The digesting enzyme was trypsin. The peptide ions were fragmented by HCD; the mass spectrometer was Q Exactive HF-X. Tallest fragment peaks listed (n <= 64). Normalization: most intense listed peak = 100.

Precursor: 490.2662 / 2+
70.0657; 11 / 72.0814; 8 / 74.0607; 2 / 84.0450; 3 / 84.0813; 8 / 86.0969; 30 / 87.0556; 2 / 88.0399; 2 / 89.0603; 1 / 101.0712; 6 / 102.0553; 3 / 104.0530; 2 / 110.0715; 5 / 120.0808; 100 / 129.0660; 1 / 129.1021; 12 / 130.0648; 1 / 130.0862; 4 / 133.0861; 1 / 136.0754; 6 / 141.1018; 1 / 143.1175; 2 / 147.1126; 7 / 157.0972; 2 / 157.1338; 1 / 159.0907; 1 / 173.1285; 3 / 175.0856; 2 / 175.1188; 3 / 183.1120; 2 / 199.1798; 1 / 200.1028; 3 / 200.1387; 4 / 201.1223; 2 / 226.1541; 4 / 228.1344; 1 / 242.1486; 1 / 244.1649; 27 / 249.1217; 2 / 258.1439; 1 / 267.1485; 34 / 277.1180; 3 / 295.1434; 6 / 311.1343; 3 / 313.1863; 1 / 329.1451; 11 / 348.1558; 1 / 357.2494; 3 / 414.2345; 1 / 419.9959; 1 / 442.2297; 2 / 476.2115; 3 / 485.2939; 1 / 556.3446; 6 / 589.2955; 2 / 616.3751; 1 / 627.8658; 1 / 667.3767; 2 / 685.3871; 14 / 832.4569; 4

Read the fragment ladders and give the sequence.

Neutral mass 978.518 Da (precursor m/z 490.2662, 2+).

Take water plus a proton (19.018) as the start and read the y series from the C-terminus:
y1 147.1126: +128.0948 = K
y2 244.1649: +97.0523 = P
y3 357.2494: +113.0845 = L/I
y5 556.3446: +199.0952 = a mass that would fit A + Q
y6 685.3871: +129.0425 = E
y7 832.4569: +147.0698 = F
From the last y ion up to MH+: 147.07 = F

That gives FFE[199.0952]LPK; these steps do not settle the rest. L = Leu or Ile.

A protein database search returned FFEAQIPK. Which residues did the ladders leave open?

The gap of 199.0952 is AQ, calculated 199.096.
The whole peptide comes to 978.517 Da, against 978.518 measured.

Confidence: confident
Ions assigned: 120.0808: imm. F, 267.1485: a2, 86.0969: imm. L/I, 244.1649: y2, 685.3871: y6, 129.1021: y1-H2O, 70.0657: imm. P, 329.1451: internal EAQ, 84.0813: imm. K-NH3, 147.1126: y1, 295.1434: b2, 556.3446: y5, 101.0712: imm. Q, 832.4569: y7, 130.0862: y1-NH3, 226.1541: y2-H2O, 311.1343: internal EAQ-H2O, 200.1028: internal AQ, 84.0450: imm. E-H2O, 357.2494: y3, 476.2115: internal FEAQ, 277.1180: internal FE, 102.0553: imm. E, 442.2297: internal EAQI, 249.1217: internal FE-CO, 667.3767: y6-H2O, 242.1486: internal QI, 313.1863: internal AQI, 348.1558: internal FEA